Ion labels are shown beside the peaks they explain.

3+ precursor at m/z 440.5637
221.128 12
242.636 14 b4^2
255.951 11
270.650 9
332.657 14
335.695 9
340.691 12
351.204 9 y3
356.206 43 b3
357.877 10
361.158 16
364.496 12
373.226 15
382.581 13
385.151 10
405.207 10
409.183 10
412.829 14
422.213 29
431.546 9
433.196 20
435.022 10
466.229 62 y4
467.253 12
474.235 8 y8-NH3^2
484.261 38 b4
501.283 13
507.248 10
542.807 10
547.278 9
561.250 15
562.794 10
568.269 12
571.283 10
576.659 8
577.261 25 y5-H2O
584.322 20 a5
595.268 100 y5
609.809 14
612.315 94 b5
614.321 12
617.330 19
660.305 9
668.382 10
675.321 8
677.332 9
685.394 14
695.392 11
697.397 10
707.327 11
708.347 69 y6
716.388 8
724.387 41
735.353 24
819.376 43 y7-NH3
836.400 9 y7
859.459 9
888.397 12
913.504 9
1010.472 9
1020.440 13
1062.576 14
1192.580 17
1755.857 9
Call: RAQQQLEN[Deamidated]GFK 0.99
Modified residues: deamidation on N8
Formula: C56H90N18O19
Intensity explained: 45%
Protein's organism: Homo sapiens
Order not fixed by the main ion series: R1-Q3, G9-K11

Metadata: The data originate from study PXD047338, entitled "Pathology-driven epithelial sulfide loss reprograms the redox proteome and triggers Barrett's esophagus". Sample species: Homo sapiens. Recorded for this sample: material: esophageal biopsy. enzyme=trypsin. Acquisition instrument: timsTOF Pro 2.